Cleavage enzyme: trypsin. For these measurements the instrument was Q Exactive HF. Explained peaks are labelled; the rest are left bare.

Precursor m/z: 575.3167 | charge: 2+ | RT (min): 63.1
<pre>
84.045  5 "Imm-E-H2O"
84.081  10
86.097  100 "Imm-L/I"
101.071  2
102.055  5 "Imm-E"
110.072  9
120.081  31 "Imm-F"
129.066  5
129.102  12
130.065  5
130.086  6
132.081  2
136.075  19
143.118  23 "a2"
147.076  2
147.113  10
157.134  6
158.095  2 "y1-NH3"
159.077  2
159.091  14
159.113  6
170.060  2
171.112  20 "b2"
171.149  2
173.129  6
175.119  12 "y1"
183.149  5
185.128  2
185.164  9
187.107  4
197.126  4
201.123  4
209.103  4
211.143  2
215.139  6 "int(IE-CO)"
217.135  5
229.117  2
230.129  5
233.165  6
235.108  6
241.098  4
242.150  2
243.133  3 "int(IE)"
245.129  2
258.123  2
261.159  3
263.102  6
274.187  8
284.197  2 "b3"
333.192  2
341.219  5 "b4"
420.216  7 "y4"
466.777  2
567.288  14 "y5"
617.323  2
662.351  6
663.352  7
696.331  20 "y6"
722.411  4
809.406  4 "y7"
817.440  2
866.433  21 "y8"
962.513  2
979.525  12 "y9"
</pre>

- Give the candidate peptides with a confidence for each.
  - AVLGIEFGSTR (confidence 99%)

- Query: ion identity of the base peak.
  The signal at m/z 86.097 corresponds to Imm-L/I, namely the immonium ion of leucine or isoleucine.

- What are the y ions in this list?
  y1, y4, y5, y6, y7, y8 and y9.